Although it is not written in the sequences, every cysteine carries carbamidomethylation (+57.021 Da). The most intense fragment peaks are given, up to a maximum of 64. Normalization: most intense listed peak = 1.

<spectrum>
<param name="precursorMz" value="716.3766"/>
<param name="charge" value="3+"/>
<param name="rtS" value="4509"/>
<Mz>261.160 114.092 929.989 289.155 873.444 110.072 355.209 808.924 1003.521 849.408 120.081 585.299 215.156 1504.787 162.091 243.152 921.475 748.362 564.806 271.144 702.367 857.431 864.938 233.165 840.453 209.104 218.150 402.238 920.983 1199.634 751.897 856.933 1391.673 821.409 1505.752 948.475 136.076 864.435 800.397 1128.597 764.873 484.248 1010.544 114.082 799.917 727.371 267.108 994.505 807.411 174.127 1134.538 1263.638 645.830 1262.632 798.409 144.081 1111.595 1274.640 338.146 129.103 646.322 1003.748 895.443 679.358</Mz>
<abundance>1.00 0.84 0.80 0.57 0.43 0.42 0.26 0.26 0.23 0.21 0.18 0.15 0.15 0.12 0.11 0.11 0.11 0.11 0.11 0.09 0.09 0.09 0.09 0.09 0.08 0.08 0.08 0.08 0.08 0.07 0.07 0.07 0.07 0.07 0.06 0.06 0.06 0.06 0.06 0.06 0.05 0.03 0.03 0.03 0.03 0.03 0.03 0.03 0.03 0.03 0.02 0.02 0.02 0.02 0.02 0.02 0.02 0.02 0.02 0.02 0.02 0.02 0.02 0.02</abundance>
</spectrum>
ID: (ac)-VFLENVIRDAVTYTEHAK (75%); something else (25%)
Neutral mass: 2146.108 Da
What each peak is:
110.072  Imm-H
114.092  a1+
120.081  Imm-F
129.103  y1-H2O+
136.076  Imm-Y
209.104  int. HA
218.150  y2+
261.160  a2+
267.108  int. EH
271.144  b2-H2O+
289.155  b2+
338.146  int. EHA
355.209  y3+
402.238  b3+
484.248  y4+
564.806  b9++
585.299  y5+
645.830  y11++
702.367  y12++
727.371  b6-NH3+
748.362  y6+
751.897  y13++
799.917  y14-H2O++
808.924  y14++
840.453  b7-NH3+
849.408  y7+
864.435  y15-H2O++
864.938  y15-NH3++
873.444  y15++
920.983  y16-H2O++
921.475  y16-NH3++
929.989  y16++
948.475  y8+
994.505  y17-H2O++
1003.521  y17++
1128.597  b9+
1134.538  y10+
1199.634  b10+

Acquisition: organism=Homo sapiens. Sample conditions: run type: fraction series; material: kidney cortex biopsy, pooled; fraction: gel slice 23. The enzyme used for digestion was trypsin. Instrument used: Q Exactive HF.